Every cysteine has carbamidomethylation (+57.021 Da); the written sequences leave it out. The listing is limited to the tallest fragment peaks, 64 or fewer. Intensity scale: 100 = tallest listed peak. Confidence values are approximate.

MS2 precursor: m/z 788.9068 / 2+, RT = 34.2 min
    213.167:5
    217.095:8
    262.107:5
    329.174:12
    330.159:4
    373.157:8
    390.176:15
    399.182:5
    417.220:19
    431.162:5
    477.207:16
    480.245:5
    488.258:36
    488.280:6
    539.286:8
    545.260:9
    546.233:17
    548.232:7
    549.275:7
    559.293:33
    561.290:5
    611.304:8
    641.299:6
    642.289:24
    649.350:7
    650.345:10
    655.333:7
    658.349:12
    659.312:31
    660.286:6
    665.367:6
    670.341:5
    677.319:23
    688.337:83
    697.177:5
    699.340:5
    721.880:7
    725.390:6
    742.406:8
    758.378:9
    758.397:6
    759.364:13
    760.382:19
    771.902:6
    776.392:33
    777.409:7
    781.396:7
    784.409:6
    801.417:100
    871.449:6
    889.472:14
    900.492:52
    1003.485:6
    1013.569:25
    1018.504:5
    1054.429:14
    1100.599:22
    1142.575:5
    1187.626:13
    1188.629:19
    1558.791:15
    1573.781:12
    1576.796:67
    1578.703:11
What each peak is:
  390.176 b3
  417.220 y4
  477.207 b4
  488.258 y5
  546.233 b5-H2O
  559.293 y6
  649.350 y13-H2O++
  658.349 y13++
  659.312 b6-H2O
  660.286 b6-NH3
  677.319 b6
  688.337 y7
  758.378 b7-H2O
  759.364 b7-NH3
  776.392 b7
  801.417 y8
  889.472 b8
  900.492 y9
  1013.569 y10
  1018.504 b9
  1100.599 y11
  1142.575 b11-H2O
  1187.626 y12
  1188.629 y12 13C
  1576.796 precursor
Best candidate: FNQSSLVIEAAANGR, 0.99
PTMs: none | Mass error: -0.9 ppm | Intensity explained: 68% | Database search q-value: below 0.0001 | From protein: LysR-family transcriptional regulator (CCNA_01174, A0A0H3C7A7) | Position in protein: 230-244 | Taxon: Caulobacter vibrioides | Residues whose order the peaks leave open: F1-N2, A12-R15

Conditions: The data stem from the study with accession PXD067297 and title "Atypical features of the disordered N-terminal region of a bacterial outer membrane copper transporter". The sample material stems from Caulobacter vibrioides NA1000. The sample: strain: NA1000; medium: PYE. The protease here was trypsin. The mass spectrometer was timsTOF Pro.